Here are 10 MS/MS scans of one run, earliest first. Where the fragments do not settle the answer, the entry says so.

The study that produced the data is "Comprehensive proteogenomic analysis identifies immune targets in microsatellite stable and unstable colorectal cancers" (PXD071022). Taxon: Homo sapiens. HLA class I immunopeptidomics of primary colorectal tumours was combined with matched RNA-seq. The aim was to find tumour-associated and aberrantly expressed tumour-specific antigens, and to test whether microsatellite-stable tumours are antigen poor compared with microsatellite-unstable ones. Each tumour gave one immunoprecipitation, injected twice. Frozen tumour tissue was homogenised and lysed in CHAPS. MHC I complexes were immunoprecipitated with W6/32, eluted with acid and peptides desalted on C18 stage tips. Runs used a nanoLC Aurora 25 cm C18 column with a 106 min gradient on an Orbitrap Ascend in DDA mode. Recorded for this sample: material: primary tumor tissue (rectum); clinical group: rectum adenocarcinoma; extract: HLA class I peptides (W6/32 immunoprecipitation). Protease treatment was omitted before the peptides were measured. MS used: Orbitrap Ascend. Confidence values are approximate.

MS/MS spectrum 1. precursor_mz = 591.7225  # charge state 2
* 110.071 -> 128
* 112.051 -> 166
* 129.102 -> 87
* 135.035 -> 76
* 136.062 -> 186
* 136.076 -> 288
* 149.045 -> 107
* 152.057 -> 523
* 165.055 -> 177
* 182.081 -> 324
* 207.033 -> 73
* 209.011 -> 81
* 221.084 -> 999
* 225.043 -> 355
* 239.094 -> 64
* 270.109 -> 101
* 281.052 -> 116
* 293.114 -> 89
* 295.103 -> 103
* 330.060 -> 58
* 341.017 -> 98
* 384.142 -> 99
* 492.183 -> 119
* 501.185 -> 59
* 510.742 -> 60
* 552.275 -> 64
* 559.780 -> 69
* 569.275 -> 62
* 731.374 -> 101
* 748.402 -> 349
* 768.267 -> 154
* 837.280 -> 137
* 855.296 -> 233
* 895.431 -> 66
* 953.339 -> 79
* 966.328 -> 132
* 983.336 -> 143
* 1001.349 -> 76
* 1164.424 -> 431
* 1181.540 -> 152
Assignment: unknown

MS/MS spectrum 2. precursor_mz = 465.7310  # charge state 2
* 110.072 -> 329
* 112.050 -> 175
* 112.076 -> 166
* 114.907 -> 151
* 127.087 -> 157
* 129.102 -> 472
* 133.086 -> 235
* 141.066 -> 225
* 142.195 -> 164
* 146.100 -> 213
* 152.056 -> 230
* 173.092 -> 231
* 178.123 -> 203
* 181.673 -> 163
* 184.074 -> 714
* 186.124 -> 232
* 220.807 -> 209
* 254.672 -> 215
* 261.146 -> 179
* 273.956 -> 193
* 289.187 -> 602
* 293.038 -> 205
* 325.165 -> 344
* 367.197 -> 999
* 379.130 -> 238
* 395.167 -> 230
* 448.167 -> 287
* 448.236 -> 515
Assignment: unassigned

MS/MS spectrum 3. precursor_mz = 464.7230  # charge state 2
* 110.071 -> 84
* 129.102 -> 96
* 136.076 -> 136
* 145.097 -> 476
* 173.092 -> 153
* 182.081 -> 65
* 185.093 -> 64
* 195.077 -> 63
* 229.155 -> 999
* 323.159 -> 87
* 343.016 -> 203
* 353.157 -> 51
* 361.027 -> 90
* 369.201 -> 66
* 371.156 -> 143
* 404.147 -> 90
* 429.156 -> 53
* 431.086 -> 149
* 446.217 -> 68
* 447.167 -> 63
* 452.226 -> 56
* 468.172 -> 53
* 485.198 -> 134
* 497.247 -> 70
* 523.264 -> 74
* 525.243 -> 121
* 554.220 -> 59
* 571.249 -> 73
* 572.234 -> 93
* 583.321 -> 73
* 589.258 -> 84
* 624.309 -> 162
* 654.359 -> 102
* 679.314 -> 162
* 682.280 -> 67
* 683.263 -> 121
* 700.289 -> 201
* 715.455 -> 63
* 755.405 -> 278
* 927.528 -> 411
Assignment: NPSGESQPL [probable, 85%]
Precursor mass error: +1.8 ppm
Ion assignments:
b(2)-17 195.08
y(2) 229.16
int. PSGE 371.16
b(5)-17 468.17
b(5) 485.20
b(6)-18 554.22
b(6) 572.23
b(7)-18 682.28
b(7)-17 683.26
b(7) 700.29

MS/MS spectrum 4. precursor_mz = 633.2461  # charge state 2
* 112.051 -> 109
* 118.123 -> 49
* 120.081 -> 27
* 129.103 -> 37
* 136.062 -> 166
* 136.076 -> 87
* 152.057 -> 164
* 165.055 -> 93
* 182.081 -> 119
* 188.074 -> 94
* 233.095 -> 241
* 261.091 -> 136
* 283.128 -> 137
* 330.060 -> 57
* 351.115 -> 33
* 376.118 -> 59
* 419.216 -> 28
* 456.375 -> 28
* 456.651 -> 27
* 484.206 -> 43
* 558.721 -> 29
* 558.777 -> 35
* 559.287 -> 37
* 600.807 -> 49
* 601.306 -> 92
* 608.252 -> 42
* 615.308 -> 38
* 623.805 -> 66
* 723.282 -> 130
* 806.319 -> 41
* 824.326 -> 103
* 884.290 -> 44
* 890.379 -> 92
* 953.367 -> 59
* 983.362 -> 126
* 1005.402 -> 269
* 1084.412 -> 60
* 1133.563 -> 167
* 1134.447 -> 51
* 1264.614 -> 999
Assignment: unassigned

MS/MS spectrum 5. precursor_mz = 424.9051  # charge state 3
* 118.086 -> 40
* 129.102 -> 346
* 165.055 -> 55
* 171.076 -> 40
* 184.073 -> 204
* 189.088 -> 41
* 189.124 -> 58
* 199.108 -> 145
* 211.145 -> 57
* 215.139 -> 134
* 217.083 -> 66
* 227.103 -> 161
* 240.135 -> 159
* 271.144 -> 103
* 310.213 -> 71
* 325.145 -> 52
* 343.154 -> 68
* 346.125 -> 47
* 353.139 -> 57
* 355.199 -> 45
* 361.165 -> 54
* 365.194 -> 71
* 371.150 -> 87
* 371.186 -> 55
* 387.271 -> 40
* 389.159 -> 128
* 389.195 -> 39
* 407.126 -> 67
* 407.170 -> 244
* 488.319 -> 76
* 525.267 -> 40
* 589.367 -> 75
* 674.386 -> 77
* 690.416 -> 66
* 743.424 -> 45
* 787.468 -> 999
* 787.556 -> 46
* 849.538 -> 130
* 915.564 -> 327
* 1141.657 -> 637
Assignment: MPEKPTTTVRL [secure, 99%]
Precursor mass error: +2.1 ppm
Ion assignments:
int. PT 199.11
int. PE 227.10
int. PEK 355.20
y(3) 387.27
y(4) 488.32
y(5) 589.37
y(6) 690.42
y(7) 787.47
y(8) 915.56
y(10) 1141.66

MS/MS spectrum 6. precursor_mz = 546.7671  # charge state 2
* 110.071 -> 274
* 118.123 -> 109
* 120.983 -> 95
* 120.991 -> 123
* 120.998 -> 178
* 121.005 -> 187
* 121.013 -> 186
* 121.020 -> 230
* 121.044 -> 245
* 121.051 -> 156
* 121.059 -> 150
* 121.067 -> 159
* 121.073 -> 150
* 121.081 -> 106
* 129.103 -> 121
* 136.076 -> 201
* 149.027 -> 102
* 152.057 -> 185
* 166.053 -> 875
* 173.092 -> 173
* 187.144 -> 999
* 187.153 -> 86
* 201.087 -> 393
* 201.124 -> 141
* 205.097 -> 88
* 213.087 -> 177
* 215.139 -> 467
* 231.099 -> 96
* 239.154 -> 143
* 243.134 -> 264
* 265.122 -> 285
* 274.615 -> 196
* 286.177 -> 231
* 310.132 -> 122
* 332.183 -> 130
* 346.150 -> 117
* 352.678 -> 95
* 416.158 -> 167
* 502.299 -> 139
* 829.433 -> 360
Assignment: unknown

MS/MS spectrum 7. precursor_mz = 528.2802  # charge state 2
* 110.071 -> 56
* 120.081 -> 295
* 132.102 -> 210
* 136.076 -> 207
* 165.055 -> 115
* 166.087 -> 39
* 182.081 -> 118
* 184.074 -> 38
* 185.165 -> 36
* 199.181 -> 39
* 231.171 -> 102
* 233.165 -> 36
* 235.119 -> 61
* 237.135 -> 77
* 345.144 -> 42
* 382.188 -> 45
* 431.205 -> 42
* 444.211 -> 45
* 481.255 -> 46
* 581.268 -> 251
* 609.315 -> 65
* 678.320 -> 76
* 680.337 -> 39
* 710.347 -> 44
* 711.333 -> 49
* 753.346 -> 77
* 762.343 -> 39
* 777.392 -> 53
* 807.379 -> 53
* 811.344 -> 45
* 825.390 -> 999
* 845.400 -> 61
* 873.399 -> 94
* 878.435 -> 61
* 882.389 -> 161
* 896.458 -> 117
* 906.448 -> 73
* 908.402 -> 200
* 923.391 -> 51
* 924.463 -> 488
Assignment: FPHVQTDVL [probable, 95%]
Precursor mass error: +1.0 ppm
Ion assignments:
imm(H) 110.07
imm(F) 120.08
y(1) 132.10
y(2) 231.17
int. PH 235.12
int. HV 237.14
int. QTD 345.14
b(3) 382.19
int. VQTD 444.21
b(4) 481.26
b(5) 609.32
int. PHVQTD 678.32
b(7)-18 807.38
b(7) 825.39
a(8) 896.46
b(8)-18 906.45
b(8) 924.46

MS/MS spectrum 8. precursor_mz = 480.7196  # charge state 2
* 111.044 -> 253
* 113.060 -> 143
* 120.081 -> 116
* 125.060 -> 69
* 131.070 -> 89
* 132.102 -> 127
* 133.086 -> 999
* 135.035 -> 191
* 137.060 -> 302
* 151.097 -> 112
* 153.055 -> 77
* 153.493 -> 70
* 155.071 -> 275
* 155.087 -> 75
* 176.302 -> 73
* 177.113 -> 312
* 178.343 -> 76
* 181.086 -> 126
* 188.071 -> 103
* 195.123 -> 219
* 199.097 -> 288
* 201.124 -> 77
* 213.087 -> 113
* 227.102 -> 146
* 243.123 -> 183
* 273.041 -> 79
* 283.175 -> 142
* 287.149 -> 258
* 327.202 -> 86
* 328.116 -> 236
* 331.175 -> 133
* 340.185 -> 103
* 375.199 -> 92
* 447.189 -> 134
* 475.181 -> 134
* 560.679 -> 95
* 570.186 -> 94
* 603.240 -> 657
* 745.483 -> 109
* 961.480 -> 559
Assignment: DPDFQPEL [probable, 90%]
Precursor mass error: +1.1 ppm
Ion assignments:
imm(F) 120.08
y(1) 132.10
b(2) 213.09
b(3) 328.12
y(3)-18 340.19
a(4) 447.19
b(4) 475.18
b(5) 603.24

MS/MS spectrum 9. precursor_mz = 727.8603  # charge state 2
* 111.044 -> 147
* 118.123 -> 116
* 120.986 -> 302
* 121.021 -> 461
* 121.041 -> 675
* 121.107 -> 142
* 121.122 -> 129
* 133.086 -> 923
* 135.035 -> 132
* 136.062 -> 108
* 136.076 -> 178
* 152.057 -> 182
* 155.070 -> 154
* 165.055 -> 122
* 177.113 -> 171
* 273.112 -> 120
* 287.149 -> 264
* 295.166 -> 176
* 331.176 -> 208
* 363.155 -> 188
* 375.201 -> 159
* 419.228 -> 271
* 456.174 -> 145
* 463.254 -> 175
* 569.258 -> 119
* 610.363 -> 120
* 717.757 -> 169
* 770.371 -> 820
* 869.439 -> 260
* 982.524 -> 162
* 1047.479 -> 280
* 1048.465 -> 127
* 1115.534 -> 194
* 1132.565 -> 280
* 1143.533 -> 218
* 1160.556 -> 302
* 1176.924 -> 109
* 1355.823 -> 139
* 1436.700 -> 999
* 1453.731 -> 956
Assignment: no confident match

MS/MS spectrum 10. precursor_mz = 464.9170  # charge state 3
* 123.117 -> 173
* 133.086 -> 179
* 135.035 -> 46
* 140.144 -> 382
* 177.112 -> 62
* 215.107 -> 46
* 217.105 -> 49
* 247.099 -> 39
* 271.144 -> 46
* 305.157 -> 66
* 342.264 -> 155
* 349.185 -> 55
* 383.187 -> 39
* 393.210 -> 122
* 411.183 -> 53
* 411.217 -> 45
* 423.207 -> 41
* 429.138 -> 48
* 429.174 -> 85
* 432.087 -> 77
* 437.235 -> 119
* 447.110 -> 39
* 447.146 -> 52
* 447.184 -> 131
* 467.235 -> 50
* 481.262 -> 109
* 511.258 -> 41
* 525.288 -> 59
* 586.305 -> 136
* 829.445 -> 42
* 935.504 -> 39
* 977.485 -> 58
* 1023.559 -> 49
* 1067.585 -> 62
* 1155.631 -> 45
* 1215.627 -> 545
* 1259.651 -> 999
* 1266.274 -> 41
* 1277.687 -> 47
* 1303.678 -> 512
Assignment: no reliable match